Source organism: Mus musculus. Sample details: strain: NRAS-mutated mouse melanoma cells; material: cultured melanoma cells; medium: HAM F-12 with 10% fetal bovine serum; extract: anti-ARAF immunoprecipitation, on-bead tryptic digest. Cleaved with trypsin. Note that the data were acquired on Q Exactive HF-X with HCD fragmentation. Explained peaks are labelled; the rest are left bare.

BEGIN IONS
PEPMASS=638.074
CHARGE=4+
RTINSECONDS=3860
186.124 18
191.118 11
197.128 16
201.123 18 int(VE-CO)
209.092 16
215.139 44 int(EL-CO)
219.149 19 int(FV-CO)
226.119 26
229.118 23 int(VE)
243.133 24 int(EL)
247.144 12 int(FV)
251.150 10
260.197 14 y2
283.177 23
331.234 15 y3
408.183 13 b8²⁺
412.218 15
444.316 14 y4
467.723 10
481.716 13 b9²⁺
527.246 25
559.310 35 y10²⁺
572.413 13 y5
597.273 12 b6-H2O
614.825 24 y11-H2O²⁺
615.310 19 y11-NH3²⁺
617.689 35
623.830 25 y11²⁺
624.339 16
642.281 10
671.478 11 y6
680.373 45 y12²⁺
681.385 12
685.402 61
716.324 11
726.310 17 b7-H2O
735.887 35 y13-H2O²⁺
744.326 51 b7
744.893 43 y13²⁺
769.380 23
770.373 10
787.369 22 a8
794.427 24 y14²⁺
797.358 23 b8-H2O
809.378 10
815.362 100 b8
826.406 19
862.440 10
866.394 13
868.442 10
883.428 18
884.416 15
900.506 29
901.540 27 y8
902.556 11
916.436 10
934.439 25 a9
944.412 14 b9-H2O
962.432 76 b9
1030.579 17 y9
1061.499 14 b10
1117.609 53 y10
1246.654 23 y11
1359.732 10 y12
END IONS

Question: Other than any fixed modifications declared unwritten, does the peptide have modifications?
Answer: Nope.

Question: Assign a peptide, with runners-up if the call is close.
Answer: EGRQSGEAFVELESEDDVKLALK - 99%

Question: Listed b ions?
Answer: b7, b8, b9 and b10.

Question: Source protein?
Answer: Heterogeneous nuclear ribonucleoprotein F (Hnrnpf, Q9Z2X1), residues 50 to 72.

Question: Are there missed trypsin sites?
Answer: 2 in total, after R3 and K19.

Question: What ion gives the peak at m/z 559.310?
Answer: m/z 559.310 is due to y10²⁺, that is, the last 10 residues (SEDDVKLALK), charge 2+.